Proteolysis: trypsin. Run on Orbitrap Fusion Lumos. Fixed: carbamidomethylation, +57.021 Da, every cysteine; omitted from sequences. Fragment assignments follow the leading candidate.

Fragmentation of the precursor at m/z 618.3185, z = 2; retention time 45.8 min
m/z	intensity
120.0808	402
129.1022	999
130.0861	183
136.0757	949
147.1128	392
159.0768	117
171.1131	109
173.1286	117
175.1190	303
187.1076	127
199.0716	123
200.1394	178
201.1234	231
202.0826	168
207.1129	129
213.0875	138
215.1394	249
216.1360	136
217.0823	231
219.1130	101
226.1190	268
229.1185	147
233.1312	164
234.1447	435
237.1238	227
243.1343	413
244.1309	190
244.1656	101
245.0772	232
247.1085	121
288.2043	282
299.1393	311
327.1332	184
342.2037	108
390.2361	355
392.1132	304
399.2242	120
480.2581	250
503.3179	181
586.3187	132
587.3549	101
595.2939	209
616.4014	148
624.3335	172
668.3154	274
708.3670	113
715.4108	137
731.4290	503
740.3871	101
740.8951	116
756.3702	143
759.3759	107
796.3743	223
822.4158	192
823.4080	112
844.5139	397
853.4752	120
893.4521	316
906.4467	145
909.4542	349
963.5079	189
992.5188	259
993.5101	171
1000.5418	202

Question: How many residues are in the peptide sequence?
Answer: A total of 11 residues.

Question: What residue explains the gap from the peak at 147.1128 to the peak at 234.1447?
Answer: The gap is 87.0319, which matches serine (S), residue mass 87.0320.

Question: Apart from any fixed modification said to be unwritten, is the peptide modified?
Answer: Yes. Reportable: oxidation on M3.

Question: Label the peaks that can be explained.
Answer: 129.10 y1-H2O, 130.09 y1-NH3, 147.11 y1, 216.14 y2-H2O, 217.08 a2, 226.12 int. GVS-H2O, 234.14 y2, 244.13 int. GVS, 245.08 b2, 342.20 int. IDI, 390.24 y4, 392.11 b3, 399.22 int. DIIG, 503.32 y5, 616.40 y6, 731.43 y7, 844.51 y8

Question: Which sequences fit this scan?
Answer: DEM[+15.9949]IDIIGVSK, 99%

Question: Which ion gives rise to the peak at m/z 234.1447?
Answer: Identity of m/z 234.1447: y2 - the last 2 residues (SK), charge 1+.

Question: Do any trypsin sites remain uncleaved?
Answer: None present.

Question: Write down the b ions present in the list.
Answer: b2 and b3.